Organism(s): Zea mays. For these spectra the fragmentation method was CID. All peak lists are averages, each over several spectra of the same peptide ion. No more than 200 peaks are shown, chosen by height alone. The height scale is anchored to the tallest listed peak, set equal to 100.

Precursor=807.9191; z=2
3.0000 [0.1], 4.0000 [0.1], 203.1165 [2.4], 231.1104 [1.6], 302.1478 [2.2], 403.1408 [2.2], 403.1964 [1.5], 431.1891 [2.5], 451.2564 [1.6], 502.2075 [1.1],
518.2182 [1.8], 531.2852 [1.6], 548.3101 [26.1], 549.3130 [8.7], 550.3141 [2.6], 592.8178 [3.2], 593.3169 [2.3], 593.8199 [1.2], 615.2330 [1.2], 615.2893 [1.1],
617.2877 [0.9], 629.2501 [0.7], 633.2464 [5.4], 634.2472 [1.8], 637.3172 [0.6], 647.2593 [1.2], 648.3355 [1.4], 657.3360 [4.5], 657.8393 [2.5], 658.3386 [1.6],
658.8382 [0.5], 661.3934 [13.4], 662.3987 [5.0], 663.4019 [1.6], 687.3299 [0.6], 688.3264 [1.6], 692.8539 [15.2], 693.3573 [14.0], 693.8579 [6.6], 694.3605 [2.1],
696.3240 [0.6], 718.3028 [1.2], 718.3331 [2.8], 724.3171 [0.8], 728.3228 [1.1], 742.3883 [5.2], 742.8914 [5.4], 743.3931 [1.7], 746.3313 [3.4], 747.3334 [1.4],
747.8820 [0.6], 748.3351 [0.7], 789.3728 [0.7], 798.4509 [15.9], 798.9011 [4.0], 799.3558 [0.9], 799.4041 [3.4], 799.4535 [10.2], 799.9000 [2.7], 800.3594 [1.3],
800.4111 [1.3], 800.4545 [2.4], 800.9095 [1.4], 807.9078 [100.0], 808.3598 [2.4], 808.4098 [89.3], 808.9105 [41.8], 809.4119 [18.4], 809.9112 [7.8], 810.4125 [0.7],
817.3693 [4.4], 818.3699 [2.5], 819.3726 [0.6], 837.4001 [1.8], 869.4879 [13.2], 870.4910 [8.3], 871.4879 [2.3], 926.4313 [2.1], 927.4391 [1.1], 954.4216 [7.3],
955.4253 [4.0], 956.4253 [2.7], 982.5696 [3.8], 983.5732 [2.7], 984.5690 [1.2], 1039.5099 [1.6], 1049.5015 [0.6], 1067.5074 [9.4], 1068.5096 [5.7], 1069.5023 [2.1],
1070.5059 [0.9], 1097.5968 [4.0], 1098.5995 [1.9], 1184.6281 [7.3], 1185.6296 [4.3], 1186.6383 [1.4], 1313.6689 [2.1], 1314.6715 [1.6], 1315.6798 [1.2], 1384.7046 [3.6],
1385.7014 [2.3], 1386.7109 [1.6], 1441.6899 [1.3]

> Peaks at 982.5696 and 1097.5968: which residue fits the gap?
Here the gap is 115.0272, a match for aspartate (D) with its residue mass of 115.0269.

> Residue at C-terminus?
That is arginine (R).

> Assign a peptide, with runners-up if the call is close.
MVAESDLAHLPYLR
Probability correct: 99%

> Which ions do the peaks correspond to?
y3 at 451.2564 | y4 at 548.3101 | y5 at 661.3934 | y6 at 798.4509 | y7 at 869.4879 | y8 at 982.5696 | y9 at 1097.5968 | y10 at 1184.6281 | y10 2+ at 592.8178 | y11 at 1313.6689 | y11 2+ at 657.3360 | y12 at 1384.7046 | y12 2+ at 692.8539 | y13 2+ at 742.3883 | b2 at 231.1104 | b3 at 302.1478 | b4 at 431.1891 | b5 at 518.2182 | b6 at 633.2464 | b7 at 746.3313 | b8 at 817.3693 | b9 at 954.4216 | b10 at 1067.5074 | y4-NH3 at 531.2852 | y11-H2O 2+ at 648.3355 | b6-H2O at 615.2330 | b7-H2O at 728.3228 | b8-H2O at 799.3558 | b10-H2O at 1049.5015 | a2 at 203.1165 | a4 at 403.1964 | a7 at 718.3331 | a8 at 789.3728 | a9 at 926.4313 | a10 at 1039.5099 | parent-H2O 2+ at 798.9011 | parent 2+ at 807.9078 | AESD internal at 403.1408 | y4 13C at 549.3130 | y4 13C2 at 550.3141 | y10 2+ 13C at 593.3169 | y10 2+ 13C2 at 593.8199 | b6 13C at 634.2472 | y11 2+ 13C at 657.8393 | y11 2+ 13C2 at 658.3386 | y11 2+ 13C3 at 658.8382 | y5 13C at 662.3987 | y5 13C2 at 663.4019 | y12 2+ 13C at 693.3573 | y12 2+ 13C2 at 693.8579 | y12 2+ 13C3 at 694.3605 | y13 2+ 13C at 742.8914 | y13 2+ 13C2 at 743.3931 | b7 13C at 747.3334 | b7 13C2 at 748.3351 | parent-H2O 2+ 13C at 799.4041 | parent-H2O 2+ 13C2 at 799.9000 | parent-H2O 2+ 13C3 at 800.4111 | parent 2+ 13C at 808.4098 | parent 2+ 13C2 at 808.9105 | parent 2+ 13C3 at 809.4119 | b8 13C at 818.3699 | b8 13C2 at 819.3726 | y7 13C at 870.4910 | y7 13C2 at 871.4879 | a9 13C at 927.4391 | b9 13C at 955.4253 | b9 13C2 at 956.4253 | y8 13C at 983.5732 | y8 13C2 at 984.5690 | b10 13C at 1068.5096 | b10 13C2 at 1069.5023 | b10 13C3 at 1070.5059 | y9 13C at 1098.5995 | y10 13C at 1185.6296 | y10 13C2 at 1186.6383 | y11 13C at 1314.6715 | y11 13C2 at 1315.6798 | y12 13C at 1385.7014 | y12 13C2 at 1386.7109

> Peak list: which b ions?
b2, b3, b4, b5, b6, b7, b8, b9 and b10.